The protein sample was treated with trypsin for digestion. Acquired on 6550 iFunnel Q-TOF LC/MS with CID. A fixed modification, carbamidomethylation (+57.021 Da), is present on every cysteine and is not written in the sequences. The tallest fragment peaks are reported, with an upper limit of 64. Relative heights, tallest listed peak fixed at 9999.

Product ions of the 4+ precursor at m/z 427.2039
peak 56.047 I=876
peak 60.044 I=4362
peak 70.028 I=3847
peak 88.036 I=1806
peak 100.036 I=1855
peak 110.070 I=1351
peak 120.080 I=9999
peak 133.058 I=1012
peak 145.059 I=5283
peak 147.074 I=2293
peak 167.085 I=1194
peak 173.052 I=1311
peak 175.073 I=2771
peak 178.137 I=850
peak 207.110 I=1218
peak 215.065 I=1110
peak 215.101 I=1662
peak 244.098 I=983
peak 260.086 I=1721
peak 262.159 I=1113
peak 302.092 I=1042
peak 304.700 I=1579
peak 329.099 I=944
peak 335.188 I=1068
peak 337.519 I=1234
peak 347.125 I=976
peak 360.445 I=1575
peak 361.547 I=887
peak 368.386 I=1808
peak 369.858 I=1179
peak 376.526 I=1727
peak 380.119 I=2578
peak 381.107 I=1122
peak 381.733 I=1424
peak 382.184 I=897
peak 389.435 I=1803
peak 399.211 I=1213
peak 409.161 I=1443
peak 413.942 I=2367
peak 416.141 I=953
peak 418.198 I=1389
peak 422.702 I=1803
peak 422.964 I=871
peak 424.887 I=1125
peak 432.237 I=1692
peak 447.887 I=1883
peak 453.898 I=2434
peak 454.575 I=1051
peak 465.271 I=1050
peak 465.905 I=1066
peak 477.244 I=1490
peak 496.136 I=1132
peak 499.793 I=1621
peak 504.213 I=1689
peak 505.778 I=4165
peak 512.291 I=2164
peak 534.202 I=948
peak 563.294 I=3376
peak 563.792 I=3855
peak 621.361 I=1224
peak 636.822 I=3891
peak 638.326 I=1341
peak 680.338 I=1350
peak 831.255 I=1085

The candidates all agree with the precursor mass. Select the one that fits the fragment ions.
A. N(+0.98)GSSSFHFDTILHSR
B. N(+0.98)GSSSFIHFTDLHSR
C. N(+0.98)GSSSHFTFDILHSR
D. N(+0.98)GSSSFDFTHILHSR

Best fit: D

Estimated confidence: confident, 98%
Assignments: {"imm F": 120.08, "a2": 145.06, "imm S": 60.04, "y8 2+": 505.78, "y10 2+": 636.82, "y9 2+ isotope": 563.79, "y9 2+": 563.29, "y11 3+": 453.90, "y4": 512.29, "precursor-H2O 4+": 422.70, "b3": 260.09, "imm H": 110.07, "y11 2+": 680.34, "y8 3+": 337.52, "y3": 399.21, "y10 3+": 424.89, "b4": 347.13, "b5-H2O": 416.14, "y3-NH3": 382.18}